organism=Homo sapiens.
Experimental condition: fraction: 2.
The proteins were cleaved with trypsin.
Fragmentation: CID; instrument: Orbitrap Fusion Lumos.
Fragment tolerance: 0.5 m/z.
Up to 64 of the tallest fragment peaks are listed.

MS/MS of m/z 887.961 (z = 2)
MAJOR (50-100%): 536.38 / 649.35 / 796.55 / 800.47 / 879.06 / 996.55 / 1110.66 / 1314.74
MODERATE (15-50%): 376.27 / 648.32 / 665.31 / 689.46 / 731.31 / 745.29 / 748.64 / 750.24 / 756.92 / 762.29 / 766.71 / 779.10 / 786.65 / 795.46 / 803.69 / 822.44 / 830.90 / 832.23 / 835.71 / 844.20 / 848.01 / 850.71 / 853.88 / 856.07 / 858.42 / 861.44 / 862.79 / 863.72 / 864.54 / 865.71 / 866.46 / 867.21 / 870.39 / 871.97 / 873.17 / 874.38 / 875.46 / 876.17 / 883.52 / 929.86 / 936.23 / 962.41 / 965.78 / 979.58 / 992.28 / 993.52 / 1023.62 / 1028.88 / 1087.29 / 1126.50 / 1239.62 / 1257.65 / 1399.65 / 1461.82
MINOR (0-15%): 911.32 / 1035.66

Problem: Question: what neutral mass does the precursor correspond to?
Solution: The calculation (m/z − 1.00728) × 2 returns 1773.907 Da.

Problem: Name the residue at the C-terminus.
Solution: The residue is lysine (K).

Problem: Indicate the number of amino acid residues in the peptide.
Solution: 14 residues.

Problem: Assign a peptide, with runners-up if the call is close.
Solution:
- NAGAFGFNISFLC(cam)K(tmt), 99%

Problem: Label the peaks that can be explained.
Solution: y1 (376.27), y2 (536.38), y3 (649.35), y4 (796.55), y5 (883.52), y6 (996.55), y7 (1110.66), y8 (1257.65), y9 (1314.74), y10 (1461.82), y10 2+ (731.31), y12 2+ (795.46), y13 2+ (830.90), b7 (665.31), b11 (1126.50), b12 (1239.62), b13 (1399.65), y5-NH3 (866.46), b7-NH3 (648.32), b8-NH3 (762.29), b10-NH3 (962.41), b10 or y6-NH3 (979.58), prec-H2O 2+ (879.06)

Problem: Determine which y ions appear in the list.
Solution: y1, y2, y3, y4, y5, y6, y7, y8, y9, y10, y12 and y13.

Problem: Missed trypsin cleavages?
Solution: Count: 0.